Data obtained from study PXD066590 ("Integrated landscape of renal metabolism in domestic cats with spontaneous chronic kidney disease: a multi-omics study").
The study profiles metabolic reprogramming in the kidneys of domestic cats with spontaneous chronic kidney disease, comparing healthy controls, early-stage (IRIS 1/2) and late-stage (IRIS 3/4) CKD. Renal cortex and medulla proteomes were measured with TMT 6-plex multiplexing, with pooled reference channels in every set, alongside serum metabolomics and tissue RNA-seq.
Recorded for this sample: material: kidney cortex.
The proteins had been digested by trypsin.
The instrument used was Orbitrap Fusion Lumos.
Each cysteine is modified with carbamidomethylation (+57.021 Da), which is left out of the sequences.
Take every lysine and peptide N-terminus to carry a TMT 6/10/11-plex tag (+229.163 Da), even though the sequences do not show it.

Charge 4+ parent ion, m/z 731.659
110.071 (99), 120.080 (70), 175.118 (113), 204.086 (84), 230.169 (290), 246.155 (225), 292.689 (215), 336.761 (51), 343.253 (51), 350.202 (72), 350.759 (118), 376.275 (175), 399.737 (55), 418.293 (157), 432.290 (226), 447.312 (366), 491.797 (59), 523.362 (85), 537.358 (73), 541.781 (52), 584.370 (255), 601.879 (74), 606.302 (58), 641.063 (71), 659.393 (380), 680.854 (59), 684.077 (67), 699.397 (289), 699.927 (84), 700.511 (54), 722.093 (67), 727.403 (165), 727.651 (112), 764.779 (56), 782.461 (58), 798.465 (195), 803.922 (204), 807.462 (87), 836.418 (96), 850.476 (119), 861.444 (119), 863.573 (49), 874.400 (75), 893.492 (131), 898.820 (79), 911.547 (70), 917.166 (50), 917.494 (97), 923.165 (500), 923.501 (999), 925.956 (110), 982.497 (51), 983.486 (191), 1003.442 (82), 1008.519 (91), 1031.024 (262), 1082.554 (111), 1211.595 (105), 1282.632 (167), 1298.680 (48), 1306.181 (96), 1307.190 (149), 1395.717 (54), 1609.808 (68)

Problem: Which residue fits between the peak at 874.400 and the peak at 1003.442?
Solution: It works out to 129.042, which fits glutamate (E) (residue mass 129.043).

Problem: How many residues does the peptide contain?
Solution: It contains 18 residues.

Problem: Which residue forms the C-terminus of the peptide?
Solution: Arginine, i.e. R.

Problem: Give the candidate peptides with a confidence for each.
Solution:
#1 LKYPLEDFVKENQQEEAR, probability 0.99

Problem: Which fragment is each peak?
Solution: 120.080 is immonium F; 175.118 is y1; 230.169 is whole tag; 246.155 is y2; 343.253 is b1; 350.759 is b2²⁺; 432.290 is b3²⁺; 537.358 is b5²⁺; 601.879 is b6²⁺; 641.063 is b10³⁺; 659.393 is b7²⁺; 680.854 is y9²⁺; 684.077 is b11³⁺; 700.511 is b2; 722.093 is b12³⁺; 727.403 is precursor-NH3⁴⁺; 727.651 is precursor-NH3⁴⁺ 13C; 764.779 is b13³⁺; 782.461 is b9²⁺; 803.922 is y11²⁺; 807.462 is b14³⁺; 850.476 is b15³⁺; 863.573 is b3; 874.400 is y7; 893.492 is b16³⁺; 917.166 is b17³⁺; 917.494 is b17³⁺ 13C; 925.956 is y13²⁺; 982.497 is y14²⁺; 1003.442 is y8; 1031.024 is y15²⁺

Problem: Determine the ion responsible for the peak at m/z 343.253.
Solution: The ion b1 gives the peak at m/z 343.253; it corresponds to the first residue (L), charge 1+.

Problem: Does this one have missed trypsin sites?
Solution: 2 missed, following K2 and K10.

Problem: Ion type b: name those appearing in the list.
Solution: b1, b2, b3, b5, b6, b7, b9, b10, b11, b12, b13, b14, b15, b16 and b17.